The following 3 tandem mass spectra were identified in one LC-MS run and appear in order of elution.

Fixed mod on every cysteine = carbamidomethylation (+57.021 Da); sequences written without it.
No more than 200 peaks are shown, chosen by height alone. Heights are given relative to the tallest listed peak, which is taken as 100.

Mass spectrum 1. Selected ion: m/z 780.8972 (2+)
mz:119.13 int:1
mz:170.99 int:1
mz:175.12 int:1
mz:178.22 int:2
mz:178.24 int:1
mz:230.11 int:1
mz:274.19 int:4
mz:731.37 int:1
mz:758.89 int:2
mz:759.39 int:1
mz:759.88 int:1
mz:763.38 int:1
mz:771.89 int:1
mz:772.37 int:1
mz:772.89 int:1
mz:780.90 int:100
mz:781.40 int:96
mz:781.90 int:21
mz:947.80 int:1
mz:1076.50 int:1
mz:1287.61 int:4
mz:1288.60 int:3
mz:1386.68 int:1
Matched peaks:
175.12	y1 +R
274.19	y2 +V
1076.50	y8
230.11	b2 +TQ
1287.61	b10
1386.68	b11 +V
771.89	p-H2O²⁺
772.37	p-NH3²⁺
780.90	p²⁺
781.40	p²⁺ iso1
781.90	p²⁺ iso2
1288.60	b10 iso1
Likeliest peptide: TQVREYYFAEVR (strong, 90%)
Modified residues: none; Elemental formula: C71H105N19O21; Backbone bonds with an ion: 4 of 11; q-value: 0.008; Neutral mass: 1559.780 Da

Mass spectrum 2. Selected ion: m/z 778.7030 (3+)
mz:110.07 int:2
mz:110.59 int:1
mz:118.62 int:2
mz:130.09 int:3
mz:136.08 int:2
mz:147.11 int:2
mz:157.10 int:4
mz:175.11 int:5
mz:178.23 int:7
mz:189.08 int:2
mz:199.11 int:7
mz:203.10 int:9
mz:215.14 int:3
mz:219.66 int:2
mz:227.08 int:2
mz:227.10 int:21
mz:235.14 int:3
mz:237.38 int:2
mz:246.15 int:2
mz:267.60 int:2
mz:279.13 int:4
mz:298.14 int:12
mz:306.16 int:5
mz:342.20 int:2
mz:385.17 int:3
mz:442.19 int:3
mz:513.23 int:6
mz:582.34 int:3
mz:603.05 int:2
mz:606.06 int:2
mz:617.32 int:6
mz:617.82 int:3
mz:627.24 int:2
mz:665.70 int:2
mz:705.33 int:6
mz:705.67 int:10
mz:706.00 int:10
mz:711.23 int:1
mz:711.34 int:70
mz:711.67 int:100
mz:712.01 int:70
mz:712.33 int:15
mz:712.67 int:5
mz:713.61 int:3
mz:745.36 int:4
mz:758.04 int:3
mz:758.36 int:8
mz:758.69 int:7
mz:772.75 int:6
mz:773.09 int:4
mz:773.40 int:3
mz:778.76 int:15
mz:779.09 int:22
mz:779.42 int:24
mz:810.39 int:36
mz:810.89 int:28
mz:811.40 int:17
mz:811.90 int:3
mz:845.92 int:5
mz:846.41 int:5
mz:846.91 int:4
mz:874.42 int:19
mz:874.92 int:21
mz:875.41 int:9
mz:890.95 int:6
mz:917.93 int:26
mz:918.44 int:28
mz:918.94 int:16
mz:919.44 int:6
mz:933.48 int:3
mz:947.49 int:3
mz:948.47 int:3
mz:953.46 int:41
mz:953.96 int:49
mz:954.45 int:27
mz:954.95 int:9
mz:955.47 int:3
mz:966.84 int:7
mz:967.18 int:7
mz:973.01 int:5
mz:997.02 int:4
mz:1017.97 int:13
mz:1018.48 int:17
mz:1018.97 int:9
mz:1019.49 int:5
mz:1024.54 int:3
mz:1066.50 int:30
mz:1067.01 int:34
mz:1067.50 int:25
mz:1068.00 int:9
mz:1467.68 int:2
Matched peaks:
306.16	y2 +MR
617.32	y10²⁺
810.39	y14²⁺
845.92	y15²⁺ +A
874.42	y16²⁺ +G
917.93	y17²⁺ +S
953.46	y18²⁺ +A
1017.97	y19²⁺ +E
1066.50	y20²⁺ +P
711.34	y20³⁺
203.10	b2 +TT
175.11	a2
298.14	internal-PEA
385.17	internal-PEAS
442.19	internal-PEASG
513.23	internal-PEASGA
617.82	y10²⁺ iso1
711.67	y20³⁺ iso1
712.01	y20³⁺ iso2
712.33	y20³⁺ iso3
810.89	y14²⁺ iso1
811.40	y14²⁺ iso2
811.90	y14²⁺ iso3
846.41	y15²⁺ iso1
846.91	y15²⁺ iso2
874.92	y16²⁺ iso1
875.41	y16²⁺ iso2
918.44	y17²⁺ iso1
918.94	y17²⁺ iso2
919.44	y17²⁺ iso3
953.96	y18²⁺ iso1
954.45	y18²⁺ iso2
954.95	y18²⁺ iso3
1018.48	y19²⁺ iso1
1067.01	y20²⁺ iso1
1067.50	y20²⁺ iso2
1068.00	y20²⁺ iso3
Likeliest peptide: TTPEASGAPSSDAISRLEEEMR (strong, 90%)
Modified residues: none; Elemental formula: C94H156N28O39S; Backbone bonds with an ion: 9 of 21; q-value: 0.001; Neutral mass: 2333.087 Da

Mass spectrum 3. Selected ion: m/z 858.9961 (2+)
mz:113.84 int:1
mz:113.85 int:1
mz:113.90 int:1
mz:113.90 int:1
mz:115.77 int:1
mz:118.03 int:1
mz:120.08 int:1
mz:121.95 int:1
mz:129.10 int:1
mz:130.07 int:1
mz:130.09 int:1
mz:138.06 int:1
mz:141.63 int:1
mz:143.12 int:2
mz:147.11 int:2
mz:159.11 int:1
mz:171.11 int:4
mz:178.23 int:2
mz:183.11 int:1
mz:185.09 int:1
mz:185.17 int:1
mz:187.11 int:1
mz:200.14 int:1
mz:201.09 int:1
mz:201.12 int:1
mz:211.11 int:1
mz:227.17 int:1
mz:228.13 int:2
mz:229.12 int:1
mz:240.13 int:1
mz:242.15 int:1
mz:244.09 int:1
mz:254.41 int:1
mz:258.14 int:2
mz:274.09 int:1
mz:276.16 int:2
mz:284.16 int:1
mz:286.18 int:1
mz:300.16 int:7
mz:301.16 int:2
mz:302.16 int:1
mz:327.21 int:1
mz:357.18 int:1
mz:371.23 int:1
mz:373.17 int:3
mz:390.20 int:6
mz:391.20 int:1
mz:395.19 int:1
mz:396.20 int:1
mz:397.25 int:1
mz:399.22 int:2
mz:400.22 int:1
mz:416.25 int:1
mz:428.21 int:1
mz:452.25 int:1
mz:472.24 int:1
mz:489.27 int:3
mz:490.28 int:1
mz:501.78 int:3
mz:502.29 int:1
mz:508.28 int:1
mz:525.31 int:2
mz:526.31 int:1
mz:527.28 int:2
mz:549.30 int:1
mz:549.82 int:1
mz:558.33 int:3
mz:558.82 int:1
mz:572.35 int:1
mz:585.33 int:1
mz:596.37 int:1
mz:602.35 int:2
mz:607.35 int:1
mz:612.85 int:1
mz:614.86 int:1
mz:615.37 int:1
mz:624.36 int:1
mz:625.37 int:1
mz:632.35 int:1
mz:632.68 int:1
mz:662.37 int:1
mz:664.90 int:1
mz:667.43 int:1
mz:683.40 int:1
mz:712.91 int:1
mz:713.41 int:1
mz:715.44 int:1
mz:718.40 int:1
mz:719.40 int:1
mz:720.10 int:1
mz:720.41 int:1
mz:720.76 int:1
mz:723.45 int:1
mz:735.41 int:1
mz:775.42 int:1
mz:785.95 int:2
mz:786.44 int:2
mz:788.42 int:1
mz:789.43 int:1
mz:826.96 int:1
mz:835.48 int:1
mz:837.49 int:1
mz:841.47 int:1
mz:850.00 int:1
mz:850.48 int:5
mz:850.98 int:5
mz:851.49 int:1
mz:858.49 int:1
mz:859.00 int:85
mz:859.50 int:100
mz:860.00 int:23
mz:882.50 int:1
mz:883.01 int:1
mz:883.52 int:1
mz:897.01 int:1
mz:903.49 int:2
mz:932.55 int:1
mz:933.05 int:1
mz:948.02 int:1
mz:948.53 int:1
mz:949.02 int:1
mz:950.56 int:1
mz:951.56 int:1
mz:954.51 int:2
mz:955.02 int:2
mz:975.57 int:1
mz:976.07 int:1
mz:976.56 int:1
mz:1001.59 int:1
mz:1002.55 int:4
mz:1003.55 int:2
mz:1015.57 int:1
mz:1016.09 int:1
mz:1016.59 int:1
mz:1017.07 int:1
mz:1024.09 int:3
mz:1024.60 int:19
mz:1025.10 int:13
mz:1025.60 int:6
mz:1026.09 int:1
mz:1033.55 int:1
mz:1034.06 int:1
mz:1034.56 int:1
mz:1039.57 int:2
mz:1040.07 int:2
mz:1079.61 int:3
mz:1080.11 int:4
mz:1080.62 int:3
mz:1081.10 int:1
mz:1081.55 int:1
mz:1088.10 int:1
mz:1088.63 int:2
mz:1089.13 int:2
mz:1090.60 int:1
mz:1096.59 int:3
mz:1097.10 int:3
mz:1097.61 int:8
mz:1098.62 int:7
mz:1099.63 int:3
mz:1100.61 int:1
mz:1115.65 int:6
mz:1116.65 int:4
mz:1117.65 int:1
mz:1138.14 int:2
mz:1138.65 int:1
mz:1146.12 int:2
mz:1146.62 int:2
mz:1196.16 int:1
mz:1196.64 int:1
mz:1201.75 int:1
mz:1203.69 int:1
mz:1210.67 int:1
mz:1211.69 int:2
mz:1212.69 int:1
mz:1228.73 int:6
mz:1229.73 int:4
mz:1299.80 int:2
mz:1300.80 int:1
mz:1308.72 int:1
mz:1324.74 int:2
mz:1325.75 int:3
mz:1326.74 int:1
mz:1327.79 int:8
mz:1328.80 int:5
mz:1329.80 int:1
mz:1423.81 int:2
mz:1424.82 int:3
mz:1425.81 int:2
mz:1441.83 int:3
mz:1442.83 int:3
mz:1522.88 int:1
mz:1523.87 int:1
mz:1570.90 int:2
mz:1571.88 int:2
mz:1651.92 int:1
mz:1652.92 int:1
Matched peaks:
147.11	y1 +K
276.16	y2 +E
390.20	y3 +N
489.27	y4 +V
602.35	y5 +L
715.44	y6 +L
327.21	b3 +RGL
718.40	b6 +PFF
775.42	b7 +G
903.49	b8 +Q
452.25	b8²⁺
1002.55	b9 +V
501.78	b9²⁺
1115.65	b10 +L
558.33	b10²⁺
1228.73	b11 +L
614.86	b11²⁺
1327.79	b12 +V
1441.83	b13 +N
1570.90	b14 +E
785.95	b14²⁺
129.10	y1-H2O
130.09	y1-NH3
258.14	y2-H2O
373.17	y3-NH3
472.24	y4-NH3
585.33	y5-NH3
1097.61	b10-H2O
549.82	b10-NH3²⁺
1211.69	b11-NH3
1423.81	b13-H2O
1424.82	b13-NH3
712.91	b13-NH3²⁺
1299.80	a12
850.00	p-H2O²⁺
850.48	p-NH3²⁺
859.00	p²⁺
143.12	internal-GL-CO
171.11	internal-GL
200.14	internal-QV-CO
227.17	internal-LL
228.13	internal-QV
244.09	internal-NE
120.08	immonium F
502.29	b9²⁺ iso1
558.82	b10²⁺ iso1
615.37	b11²⁺ iso1
713.41	b13-NH3²⁺ iso1
786.44	b14²⁺ iso1
850.98	p-NH3²⁺ iso1
851.49	p-NH3²⁺ iso2
859.50	p²⁺ iso1
860.00	p²⁺ iso2
1003.55	b9 iso1
1098.62	b10-H2O iso1
1099.63	b10-H2O iso2
1116.65	b10 iso1
1117.65	b10 iso2
1212.69	b11-NH3 iso1
1229.73	b11 iso1
1300.80	a12 iso1
1328.80	b12 iso1
1329.80	b12 iso2
1425.81	b13-NH3 iso1
1442.83	b13 iso1
Likeliest peptide: RGLPFFGQVLLVNEK (very strong, 99%)
Modified residues: none; Elemental formula: C81H129N21O20; Backbone bonds with an ion: 10 of 14; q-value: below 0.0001; Neutral mass: 1715.978 Da

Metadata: The sample was digested using trypsin. Spectra from Orbitrap Fusion Lumos, fragmentation method HCD.